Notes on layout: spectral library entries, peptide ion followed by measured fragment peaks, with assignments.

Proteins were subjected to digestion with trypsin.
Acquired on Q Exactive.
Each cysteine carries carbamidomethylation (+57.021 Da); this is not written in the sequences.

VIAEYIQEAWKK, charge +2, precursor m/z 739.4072
mz[101.071] = 2 Q immonium
mz[102.055] = 5 E immonium
mz[110.072] = 3
mz[129.102] = 29 y1-H2O
mz[130.086] = 7 y1-NH3
mz[136.076] = 26 Y immonium
mz[147.113] = 8 y1
mz[155.081] = 2
mz[157.134] = 5 int. IA-CO
mz[159.092] = 16 W immonium
mz[170.059] = 2
mz[173.092] = 7 int. AE-CO
mz[173.128] = 2
mz[175.119] = 5
mz[185.130] = 8 int. IA
mz[185.165] = 100 a2
mz[201.088] = 17 int. AE
mz[201.123] = 3
mz[213.160] = 49 b2
mz[229.119] = 2
mz[242.150] = 5 int. IQ
mz[249.159] = 7 int. YI-CO
mz[257.197] = 2 y2-H2O
mz[258.107] = 8 int. QE
mz[265.118] = 3 int. EY-CO
mz[275.208] = 13 y2
mz[277.154] = 3 int. YI
mz[284.197] = 13 b3
mz[293.113] = 5 int. EY
mz[298.156] = 9
mz[311.137] = 2 int. QEA-H2O
mz[312.119] = 2
mz[314.170] = 5 int. IAE
mz[329.146] = 12 int. QEA
mz[364.151] = 19 int. AEY
mz[371.192] = 4 int. IQE
mz[385.243] = 2 a4
mz[405.213] = 2 int. YIQ
mz[413.239] = 4 b4
mz[442.227] = 4 int. IQEA
mz[443.927] = 2
mz[449.240] = 4
mz[461.287] = 16 y3
mz[477.235] = 5 int. IAEY
mz[515.229] = 2 int. QEAW
mz[532.325] = 11 y4
mz[534.256] = 2 int. EYIQ
mz[605.292] = 6
mz[621.261] = 2
mz[629.356] = 11
mz[637.366] = 2
mz[661.367] = 7 y5
mz[734.332] = 6
mz[771.410] = 2 y6-H2O
mz[772.407] = 8
mz[789.428] = 16 y6
mz[805.365] = 4
mz[902.510] = 17 y7
mz[1048.519] = 2
mz[1065.570] = 19 y8
mz[1194.598] = 11
mz[1198.562] = 2
mz[1265.659] = 20 y10
mz[1644.857] = 3
Estimated confidence: secure

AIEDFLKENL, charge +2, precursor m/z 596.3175
mz[102.055] = 5 E immonium
mz[120.081] = 22 F immonium
mz[129.103] = 36
mz[132.102] = 4 y1
mz[136.076] = 2
mz[147.113] = 2
mz[157.134] = 100 a2
mz[185.129] = 23 b2
mz[185.164] = 2
mz[187.108] = 1
mz[195.113] = 1
mz[197.165] = 2
mz[199.071] = 3
mz[212.093] = 2
mz[215.139] = 3 int. IE-CO
mz[223.108] = 2
mz[226.082] = 2
mz[227.067] = 4 int. ED-H2O
mz[228.134] = 1 y2-H2O
mz[229.118] = 3 y2-NH3
mz[233.165] = 3 int. FL-CO
mz[235.108] = 4 int. DF-CO
mz[240.135] = 4 int. KE-H2O
mz[242.187] = 8 int. LK
mz[243.134] = 2 int. IE
mz[245.077] = 15 int. ED
mz[246.145] = 2 y2
mz[258.146] = 2 int. KE
mz[259.181] = 1
mz[261.159] = 2 int. FL
mz[263.103] = 9 int. DF
mz[294.146] = 2
mz[327.167] = 2
mz[346.140] = 2
mz[355.163] = 2
mz[358.163] = 2 y3-NH3
mz[371.229] = 3 int. LKE
mz[372.189] = 2 int. KEN
mz[373.171] = 3
mz[374.134] = 6 int. EDF-H2O
mz[390.199] = 2
mz[392.145] = 17 int. EDF
mz[429.200] = 2 b4
mz[459.222] = 2
mz[463.183] = 1
mz[468.247] = 1
mz[477.235] = 1
mz[485.272] = 1 y4-H2O
mz[486.257] = 5 y4-NH3
mz[503.283] = 16 y4
mz[505.225] = 2
mz[518.296] = 3 int. FLKE
mz[576.270] = 2 b5
mz[615.314] = 2
mz[616.374] = 4 y5
mz[633.325] = 7
mz[744.356] = 6
mz[751.367] = 3
mz[762.363] = 3
mz[859.384] = 3
mz[876.415] = 1
mz[877.400] = 4
mz[1115.577] = 2
mz[1317.644] = 3
Estimated confidence: secure

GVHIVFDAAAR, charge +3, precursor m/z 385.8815
mz[101.070] = 2
mz[110.072] = 45 H immonium
mz[112.087] = 2 R-NH3 immonium
mz[115.087] = 7
mz[116.071] = 5
mz[120.081] = 100 F immonium
mz[129.103] = 14 a2
mz[130.086] = 5
mz[136.076] = 5
mz[141.066] = 2
mz[147.113] = 5
mz[158.093] = 13 y1-NH3
mz[159.077] = 6 int. DA-CO
mz[175.120] = 33 y1
mz[183.150] = 2
mz[186.124] = 1
mz[187.072] = 6 int. DA
mz[187.108] = 8
mz[205.102] = 7
mz[209.104] = 2
mz[212.148] = 1
mz[223.155] = 7 int. HI-CO
mz[225.044] = 2
mz[227.126] = 5
mz[229.130] = 11 y2-NH3
mz[239.661] = 5
mz[244.166] = 5
mz[246.156] = 18 y2
mz[250.944] = 2
mz[251.151] = 6 int. HI
mz[258.107] = 3 int. DAA
mz[259.124] = 8
mz[260.197] = 2
mz[263.103] = 4 int. FD
mz[268.954] = 6
mz[272.170] = 2
mz[276.147] = 15 b3-H2O
mz[285.155] = 7
mz[294.156] = 51 b3
mz[300.167] = 3 y3-NH3
mz[317.194] = 29 y3
mz[320.175] = 1
mz[329.145] = 2 int. DAAA
mz[332.208] = 2
mz[348.204] = 3
mz[376.686] = 2
mz[379.246] = 4 a4
mz[388.231] = 32 y4
mz[396.203] = 6
mz[407.241] = 20 b4
mz[414.215] = 2
mz[421.282] = 2
mz[428.288] = 3
mz[433.255] = 2
mz[456.283] = 2
mz[478.316] = 4 a5
mz[485.247] = 2 y5-H2O
mz[503.259] = 17 y5
mz[506.309] = 6 b5
mz[508.305] = 2
mz[550.313] = 2
mz[588.334] = 4
mz[605.356] = 2
mz[690.365] = 4
Estimated confidence: secure

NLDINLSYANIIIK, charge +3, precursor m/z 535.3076
mz[109.029] = 6
mz[110.071] = 4
mz[111.320] = 2
mz[120.081] = 4
mz[123.149] = 3
mz[129.102] = 14 y1-H2O
mz[130.086] = 7 y1-NH3
mz[136.076] = 100 Y immonium
mz[141.103] = 4
mz[147.113] = 21 y1
mz[149.045] = 3
mz[155.118] = 8
mz[167.055] = 11
mz[183.113] = 14 int. LS-H2O
mz[186.087] = 25 int. AN
mz[199.181] = 4
mz[200.139] = 51 a2
mz[201.124] = 24 int. LS
mz[207.112] = 17 int. YA-CO
mz[211.107] = 15 b2-NH3
mz[223.107] = 9 int. SY-CO
mz[228.134] = 49 b2
mz[229.118] = 5 int. LD
mz[235.107] = 4 int. YA
mz[239.096] = 3
mz[251.101] = 5 int. SY
mz[260.196] = 16 y2
mz[280.126] = 4
mz[281.053] = 3
mz[297.156] = 3
mz[299.062] = 45
mz[299.171] = 18 int. ANI
mz[305.158] = 8
mz[325.149] = 4 b3-H2O
mz[326.134] = 4 b3-NH3
mz[341.218] = 7 int. INL
mz[343.161] = 37 b3
mz[344.978] = 5
mz[349.149] = 14 int. YAN
mz[349.184] = 11
mz[359.030] = 5
mz[373.282] = 6 y3
mz[393.208] = 15
mz[412.255] = 7 int. ANII
mz[415.036] = 12
mz[434.237] = 11
mz[436.183] = 3 int. SYAN
mz[437.237] = 3
mz[443.959] = 7
mz[456.246] = 6 b4
mz[462.234] = 9 int. YANI
mz[481.260] = 3
mz[549.264] = 3
mz[570.285] = 6 b5
mz[600.408] = 6 y5
mz[671.445] = 15 y6
mz[693.340] = 3
mz[786.416] = 4
mz[834.500] = 4 y7
mz[835.518] = 5
mz[889.445] = 6
mz[921.543] = 4 y8
mz[1069.529] = 29
mz[1176.278] = 5
Estimated confidence: secure

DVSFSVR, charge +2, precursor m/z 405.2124
mz[110.072] = 2
mz[112.088] = 2 R-NH3 immonium
mz[115.087] = 2
mz[116.072] = 2
mz[120.081] = 15 F immonium
mz[124.076] = 1
mz[127.087] = 13
mz[129.103] = 3
mz[130.087] = 2
mz[136.076] = 5
mz[141.102] = 2
mz[142.087] = 16
mz[147.113] = 3
mz[158.093] = 7 y1-NH3
mz[159.093] = 1
mz[159.113] = 8
mz[169.098] = 6
mz[170.061] = 1
mz[170.082] = 3
mz[175.120] = 18 y1
mz[187.108] = 100 a2
mz[204.135] = 3
mz[207.114] = 15 int. SF-CO
mz[215.103] = 7 b2
mz[233.166] = 2
mz[235.108] = 7 int. SF
mz[257.161] = 4 y2-NH3
mz[274.189] = 2 y2
mz[277.119] = 2
mz[284.125] = 1 b3-H2O
mz[304.130] = 7 int. SFS-H2O
mz[322.141] = 6 int. SFS
mz[326.183] = 1
mz[344.195] = 7 y3-NH3
mz[361.220] = 13 y3
mz[403.200] = 2
mz[491.266] = 1 y4-NH3
mz[508.289] = 12 y4
mz[565.309] = 2
mz[577.309] = 2 y5-H2O
mz[578.302] = 2
mz[595.322] = 67 y5
Estimated confidence: secure

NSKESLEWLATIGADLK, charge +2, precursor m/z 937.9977
mz[102.056] = 6 E immonium
mz[109.472] = 5
mz[120.082] = 15
mz[129.103] = 100 y1-H2O
mz[130.087] = 18 y1-NH3
mz[136.076] = 42
mz[147.113] = 27 y1
mz[155.082] = 8
mz[159.092] = 22 W immonium
mz[167.619] = 5
mz[173.129] = 5
mz[174.089] = 6 a2
mz[175.119] = 7
mz[184.061] = 5
mz[185.165] = 7
mz[187.107] = 6
mz[196.110] = 5
mz[199.180] = 5
mz[200.140] = 6
mz[201.124] = 15
mz[212.103] = 9
mz[213.160] = 12
mz[215.103] = 9
mz[216.136] = 15
mz[226.120] = 5
mz[235.144] = 7
mz[244.093] = 7 int. GAD
mz[247.112] = 31
mz[260.197] = 31 y2
mz[263.139] = 5
mz[267.143] = 5
mz[295.938] = 5
mz[313.151] = 8 b3-NH3
mz[329.184] = 6
mz[331.177] = 23
mz[357.180] = 8
mz[359.172] = 23
mz[375.225] = 9 y3
mz[376.197] = 7
mz[427.236] = 6
mz[441.204] = 7 b4-H2O
mz[442.419] = 15
mz[459.219] = 22 b4
mz[494.240] = 32
mz[501.282] = 8
mz[503.281] = 44 y5
mz[522.234] = 11
mz[616.371] = 12 y6
mz[664.346] = 16
mz[717.417] = 17 y7
mz[765.959] = 6
mz[768.338] = 6
mz[788.451] = 17 y8
mz[1087.615] = 10 y10
mz[1107.514] = 8
mz[1163.483] = 8
mz[1216.667] = 11 y11
mz[1423.786] = 30
Estimated confidence: secure